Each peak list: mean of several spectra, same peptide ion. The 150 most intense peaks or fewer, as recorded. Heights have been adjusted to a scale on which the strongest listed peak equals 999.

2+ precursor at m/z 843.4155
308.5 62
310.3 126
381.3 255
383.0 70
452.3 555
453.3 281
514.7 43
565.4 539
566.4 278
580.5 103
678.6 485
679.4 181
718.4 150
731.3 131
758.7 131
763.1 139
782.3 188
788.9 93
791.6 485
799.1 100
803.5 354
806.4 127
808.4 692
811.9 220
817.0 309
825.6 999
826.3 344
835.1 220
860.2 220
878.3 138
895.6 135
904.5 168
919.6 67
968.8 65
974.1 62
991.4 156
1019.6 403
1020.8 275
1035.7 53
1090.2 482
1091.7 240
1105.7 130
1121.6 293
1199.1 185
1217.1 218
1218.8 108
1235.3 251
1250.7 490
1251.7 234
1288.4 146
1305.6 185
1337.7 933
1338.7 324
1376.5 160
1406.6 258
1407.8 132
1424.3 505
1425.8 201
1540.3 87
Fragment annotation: 310.3 [y2 +YK], 381.3 [y3 +A], 452.3 [y4 +A], 565.4 [y5 +L], 678.6 [y6 +L], 791.6 [y7 +L], 904.5 [y8 +I], 1019.6 [y9 +D], 1250.7 [y11 +C(cam)A], 1337.7 [y12 +S], 782.3 [b7], 895.6 [b8 +I], 1121.6 [b10 +LL], 1305.6 [b12 +LA], 1376.5 [b13 +A], 878.3 [b8-NH3], 991.4 [b9-NH3], 679.4 [y6 iso1], 1251.7 [y11 iso1], 1338.7 [y12 iso1]
ID: M(ox)NSSC(cam)ADILLLAAYK
Reliability: confident
Formula: C72H120N18O24S2; Calculated monoisotopic mass: 1684.8164 Da; Matched intensity: 43%; Bond coverage: 10 of 14; Protein match: Pre-mRNA-splicing factor spp42 (spp42, O14187); Taxon: Schizosaccharomyces pombe; Residues whose order the peaks leave open: M1-S3, C5-A6, Y14-K15

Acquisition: The sample originates from Schizosaccharomyces pombe. The method of fragmentation was CID. Fragment m/z values are accurate only to about 0.5.